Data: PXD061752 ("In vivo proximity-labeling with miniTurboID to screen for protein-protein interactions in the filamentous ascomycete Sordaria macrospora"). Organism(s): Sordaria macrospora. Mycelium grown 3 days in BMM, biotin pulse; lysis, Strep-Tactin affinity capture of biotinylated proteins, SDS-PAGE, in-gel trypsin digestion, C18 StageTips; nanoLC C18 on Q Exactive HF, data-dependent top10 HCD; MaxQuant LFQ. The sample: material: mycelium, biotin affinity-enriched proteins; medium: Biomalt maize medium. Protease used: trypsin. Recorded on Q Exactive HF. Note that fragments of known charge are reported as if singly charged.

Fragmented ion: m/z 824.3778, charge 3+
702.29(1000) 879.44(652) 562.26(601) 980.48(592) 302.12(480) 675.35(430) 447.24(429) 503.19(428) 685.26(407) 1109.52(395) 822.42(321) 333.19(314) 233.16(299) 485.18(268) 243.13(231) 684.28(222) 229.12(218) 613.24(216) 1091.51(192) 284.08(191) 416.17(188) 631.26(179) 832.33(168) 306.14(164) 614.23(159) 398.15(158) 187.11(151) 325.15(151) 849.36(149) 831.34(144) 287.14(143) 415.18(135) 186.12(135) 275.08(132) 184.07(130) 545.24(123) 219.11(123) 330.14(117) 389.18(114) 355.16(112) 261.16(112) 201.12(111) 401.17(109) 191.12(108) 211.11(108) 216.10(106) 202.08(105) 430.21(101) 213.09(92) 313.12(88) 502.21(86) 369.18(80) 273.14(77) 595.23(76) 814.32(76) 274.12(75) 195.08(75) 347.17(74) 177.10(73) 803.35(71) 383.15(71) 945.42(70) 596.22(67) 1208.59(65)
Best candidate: [Formyl]-LC[Carbamidomethyl]NSQAFIEGDVETGFIDNWK (probable, 85%)
Modifications: formylation on the N-terminus and carbamidomethylation on C2 | Formula: C109H159N27O37S | Matched intensity: 84% | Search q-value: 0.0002 | Protein's organism: Sordaria macrospora | Observed mass: 2470.112 Da | Stretches of unproven order: L1-C2, I8-D11, W20-K21
Fragment annotation:
- 184.07: internal NS-H2O
- 191.12: internal AF-CO
- 201.12: internal VE-CO
- 202.08: internal NS
- 211.11: internal VE-H2O
- 216.10: internal SQ
- 219.11: internal AF
- 229.12: internal VE
- 233.16: internal FI-CO
- 243.13: internal IE
- 261.16: internal FI
- 274.12: a2
- 275.08: internal C[Carbamidomethyl]N
- 287.14: internal SQA
- 302.12: b2
- 306.14: internal TGF
- 330.14: internal NSQ
- 333.19: y2
- 347.17: internal QAF
- 398.15: b3-H2O
- 415.18: internal IEGD
- 416.17: b3
- 430.21: y3-NH3
- 447.24: y3
- 485.18: b4-H2O
- 503.19: b4
- 545.24: y4-NH3
- 562.26: y4
- 613.24: b5-H2O
- 631.26: b5
- 675.35: y5
- 684.28: b6-H2O
- 685.26: b6-NH3
- 702.29: b6
- 822.42: y6
- 831.34: b7-H2O
- 832.33: b7-NH3
- 849.36: b7
- 879.44: y7
- 945.42: b8-NH3
- 980.48: y8
- 1091.51: y9-H2O
- 1109.52: y9
- 1208.59: y10